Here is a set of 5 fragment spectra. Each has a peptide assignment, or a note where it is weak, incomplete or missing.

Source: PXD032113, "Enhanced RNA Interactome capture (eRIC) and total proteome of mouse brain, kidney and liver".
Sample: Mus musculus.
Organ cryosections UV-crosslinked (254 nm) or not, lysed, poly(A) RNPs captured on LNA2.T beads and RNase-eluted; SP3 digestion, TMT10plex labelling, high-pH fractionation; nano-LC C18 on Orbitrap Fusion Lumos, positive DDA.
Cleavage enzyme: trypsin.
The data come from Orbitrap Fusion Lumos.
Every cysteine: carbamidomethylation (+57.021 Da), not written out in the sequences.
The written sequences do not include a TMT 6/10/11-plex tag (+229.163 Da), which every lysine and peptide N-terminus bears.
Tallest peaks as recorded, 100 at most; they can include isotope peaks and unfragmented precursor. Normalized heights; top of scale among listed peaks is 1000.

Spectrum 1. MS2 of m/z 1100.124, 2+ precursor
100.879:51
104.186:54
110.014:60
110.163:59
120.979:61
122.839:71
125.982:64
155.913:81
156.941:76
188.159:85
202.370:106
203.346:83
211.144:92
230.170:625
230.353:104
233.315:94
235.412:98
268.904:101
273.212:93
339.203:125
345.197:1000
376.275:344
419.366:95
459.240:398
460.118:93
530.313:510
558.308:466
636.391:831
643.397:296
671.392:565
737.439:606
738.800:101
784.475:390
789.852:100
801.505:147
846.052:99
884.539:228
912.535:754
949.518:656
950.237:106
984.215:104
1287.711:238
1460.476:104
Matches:
- N(deam)NVILQPLQPDTPYK (95%)
Peak identities: 211.144: PL internal | 230.170: whole tag | 339.203: LQP internal | 345.197: b1 | 376.275: y1 | 459.240: b2 | 530.313: a3 | 558.308: b3 | 636.391: y3 | 643.397: a4 | 671.392: b4 | 737.439: y4 | 784.475: b5 | 884.539: a6 | 912.535: b6 | 949.518: y6 | 1287.711: y9

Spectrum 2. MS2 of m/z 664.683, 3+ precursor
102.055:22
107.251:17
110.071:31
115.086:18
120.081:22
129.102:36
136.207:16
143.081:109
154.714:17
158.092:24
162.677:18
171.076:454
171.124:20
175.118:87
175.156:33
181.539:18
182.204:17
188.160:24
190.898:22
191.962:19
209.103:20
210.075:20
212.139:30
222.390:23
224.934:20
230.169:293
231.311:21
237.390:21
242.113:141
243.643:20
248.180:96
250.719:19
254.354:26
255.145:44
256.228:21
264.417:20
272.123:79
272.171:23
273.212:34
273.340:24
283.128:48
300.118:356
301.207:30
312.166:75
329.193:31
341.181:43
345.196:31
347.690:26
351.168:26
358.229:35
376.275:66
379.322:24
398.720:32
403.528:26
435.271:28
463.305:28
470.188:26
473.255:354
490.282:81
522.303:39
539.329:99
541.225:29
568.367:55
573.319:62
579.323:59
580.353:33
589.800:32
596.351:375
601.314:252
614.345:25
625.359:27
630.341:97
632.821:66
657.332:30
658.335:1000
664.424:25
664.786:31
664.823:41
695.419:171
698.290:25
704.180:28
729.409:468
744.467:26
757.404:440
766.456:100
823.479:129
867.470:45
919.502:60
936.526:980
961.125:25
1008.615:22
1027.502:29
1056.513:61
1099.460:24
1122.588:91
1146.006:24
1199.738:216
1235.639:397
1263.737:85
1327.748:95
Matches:
- AGDQGVP(ox)GEP(ox)GAVGPLGPR (90%)
Peak identities: 102.055: immonium E | 143.081: P(ox)G-CO internal | 158.092: y1-NH3 | 171.076: P(ox)G internal | 175.118: y1 | 230.169: whole tag | 242.113: P(ox)GA internal | 255.145: y2-NH3 | 272.171: y2 | 273.212: a1 | 300.118: P(ox)GE internal | 301.207: b1 | 312.166: y3-NH3 | 329.193: y3 | 341.181: P(ox)GAV internal | 358.229: b2 | 470.188: P(ox)GEP(ox)G internal | 473.255: b3 | 522.303: y5-NH3 | 539.329: y5 | 541.225: P(ox)GEP(ox)GA internal | 573.319: a4 | 579.323: y6-NH3 | 596.351: y6 | 601.314: b4 | 630.341: a5 | 658.335: b5 | 695.419: y7 | 729.409: a6 | 757.404: b6 | 766.456: y8 | 823.479: y9 | 919.502: y10-NH3 | 936.526: y10 | 1056.513: b9 | 1122.588: y12 | 1235.639: y13

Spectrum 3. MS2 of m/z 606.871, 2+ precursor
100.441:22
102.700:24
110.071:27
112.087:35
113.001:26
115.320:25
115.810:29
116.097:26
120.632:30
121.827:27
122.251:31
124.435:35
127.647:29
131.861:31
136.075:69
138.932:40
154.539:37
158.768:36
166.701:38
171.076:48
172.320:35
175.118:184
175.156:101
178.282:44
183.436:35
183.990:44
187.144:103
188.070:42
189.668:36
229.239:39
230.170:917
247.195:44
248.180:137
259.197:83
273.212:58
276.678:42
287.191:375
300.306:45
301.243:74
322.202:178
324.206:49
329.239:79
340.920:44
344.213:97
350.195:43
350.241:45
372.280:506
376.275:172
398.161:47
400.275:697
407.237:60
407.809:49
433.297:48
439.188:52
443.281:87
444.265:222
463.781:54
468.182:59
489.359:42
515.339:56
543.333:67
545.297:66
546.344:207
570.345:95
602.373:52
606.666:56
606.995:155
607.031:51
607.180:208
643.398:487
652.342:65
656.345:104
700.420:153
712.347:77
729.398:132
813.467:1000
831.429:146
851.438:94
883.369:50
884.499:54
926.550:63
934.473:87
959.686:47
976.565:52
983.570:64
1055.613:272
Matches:
- GLP(ox)GPP(ox)GK (75%)
- other (25%)
Peak identities: 171.076: P(ox)G internal | 230.170: whole tag | 259.197: a1 | 287.191: b1 | 322.202: y4 2+ | 372.280: a2 | 376.275: y1 | 400.275: b2 | 407.237: y6 2+ | 433.297: y2 | 463.781: y7 2+ | 546.344: y3 | 570.345: b4 | 643.398: y4 | 700.420: y5 | 813.467: y6 | 926.550: y7

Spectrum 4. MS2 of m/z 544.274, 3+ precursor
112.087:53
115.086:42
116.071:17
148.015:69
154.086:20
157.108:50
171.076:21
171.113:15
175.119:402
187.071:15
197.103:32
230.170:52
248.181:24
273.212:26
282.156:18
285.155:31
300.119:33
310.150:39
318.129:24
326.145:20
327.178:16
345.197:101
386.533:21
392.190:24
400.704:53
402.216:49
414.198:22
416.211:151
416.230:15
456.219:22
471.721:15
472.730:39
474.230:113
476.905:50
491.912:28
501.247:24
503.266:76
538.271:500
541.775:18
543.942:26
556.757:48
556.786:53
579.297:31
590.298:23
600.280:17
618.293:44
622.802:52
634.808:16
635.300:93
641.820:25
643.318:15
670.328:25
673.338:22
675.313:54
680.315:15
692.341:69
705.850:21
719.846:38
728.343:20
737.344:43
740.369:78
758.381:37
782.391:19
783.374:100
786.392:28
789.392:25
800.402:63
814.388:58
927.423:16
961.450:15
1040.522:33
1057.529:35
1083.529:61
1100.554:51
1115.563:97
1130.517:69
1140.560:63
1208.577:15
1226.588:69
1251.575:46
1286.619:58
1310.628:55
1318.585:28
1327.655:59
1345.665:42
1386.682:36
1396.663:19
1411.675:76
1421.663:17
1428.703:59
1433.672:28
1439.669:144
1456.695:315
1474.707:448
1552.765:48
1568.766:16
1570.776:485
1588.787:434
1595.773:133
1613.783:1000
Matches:
- DGESGRP(ox)GRP(ox)GER (75%)
- other (25%)
Peak identities: 112.087: immonium R-NH3 | 157.108: y1-H2O | 175.119: y1 | 230.170: whole tag | 300.119: P(ox)GE internal | 327.178: GRP(ox) internal | 345.197: b1 | 392.190: y7-NH3 2+ | 400.704: y7 2+ | 402.216: b2 | 416.211: b6 2+ | 456.219: y4-H2O | 472.730: b7 2+ | 474.230: y4 | 501.247: b8 2+ | 503.266: a3 | 538.271: parent-H2O 3+ | 541.775: y10-H2O 2+ | 579.297: b9 2+ | 590.298: a4 | 600.280: b4-H2O | 618.293: b4 | 634.808: y12-H2O 2+ | 635.300: y12-NH3 2+ | 670.328: y6-NH3 | 675.313: b5 | 719.846: b12-H2O 2+ | 782.391: y7-H2O | 783.374: y7-NH3 | 800.402: y7 | 814.388: b6-NH3 | 1083.529: y10-NH3 | 1100.554: y10 | 1140.560: b9-NH3 | 1286.619: y12 | 1310.628: b11-NH3 | 1327.655: b11 | 1428.703: a12 | 1439.669: b12-NH3 | 1456.695: b12

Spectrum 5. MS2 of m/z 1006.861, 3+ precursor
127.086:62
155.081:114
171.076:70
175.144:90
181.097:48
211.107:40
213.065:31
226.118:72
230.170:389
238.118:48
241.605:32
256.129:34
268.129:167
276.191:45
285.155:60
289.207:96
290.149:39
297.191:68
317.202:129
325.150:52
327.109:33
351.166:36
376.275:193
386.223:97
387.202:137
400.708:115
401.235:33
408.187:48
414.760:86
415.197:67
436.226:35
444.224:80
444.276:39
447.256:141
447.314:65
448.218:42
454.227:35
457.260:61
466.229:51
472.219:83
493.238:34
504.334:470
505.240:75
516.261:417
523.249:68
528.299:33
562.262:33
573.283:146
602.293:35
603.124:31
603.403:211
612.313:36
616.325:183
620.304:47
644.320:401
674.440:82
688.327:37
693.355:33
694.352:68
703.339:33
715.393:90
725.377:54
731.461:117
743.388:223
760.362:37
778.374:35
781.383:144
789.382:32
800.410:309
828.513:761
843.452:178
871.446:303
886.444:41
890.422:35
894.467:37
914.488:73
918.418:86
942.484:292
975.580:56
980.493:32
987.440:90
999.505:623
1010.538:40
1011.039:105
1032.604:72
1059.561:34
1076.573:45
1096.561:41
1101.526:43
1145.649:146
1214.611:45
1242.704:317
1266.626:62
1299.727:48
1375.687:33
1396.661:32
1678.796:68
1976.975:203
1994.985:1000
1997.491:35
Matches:
- GNDGAVGAAGPP(ox)GPTGPTGPP(ox)GFPGAVGAK (70%)
- other (30%)
Peak identities: 127.086: GP-CO internal | 155.081: GP internal | 171.076: P(ox)G internal | 211.107: PP(ox) internal | 226.118: AGP internal | 230.170: whole tag | 238.118: GPT-H2O internal | 256.129: GPT internal | 268.129: GPP(ox) internal | 285.155: GAVG internal | 325.150: GPP(ox)G internal | 376.275: y1 | 401.235: b2 | 414.760: y7 2+ | 415.197: PP(ox)GF internal | 447.314: y2 | 454.227: PTGPT internal | 466.229: PP(ox)GPT internal | 472.219: P(ox)GFPG internal | 504.334: y3 | 516.261: b3 | 523.249: PP(ox)GPTG internal | 573.283: b4 | 603.403: y4 | 616.325: a5 | 644.320: b5 | 674.440: y5 | 715.393: a6 | 725.377: b6-H2O | 731.461: y6 | 743.388: b6 | 800.410: b7 | 828.513: y7 | 843.452: a8 | 871.446: b8 | 914.488: a9 | 942.484: b9 | 975.580: y8 | 999.505: b10 | 1010.538: y20 2+ | 1032.604: y9 | 1096.561: b11 | 1145.649: y10 | 1242.704: y11 | 1266.626: b13 | 1299.727: y12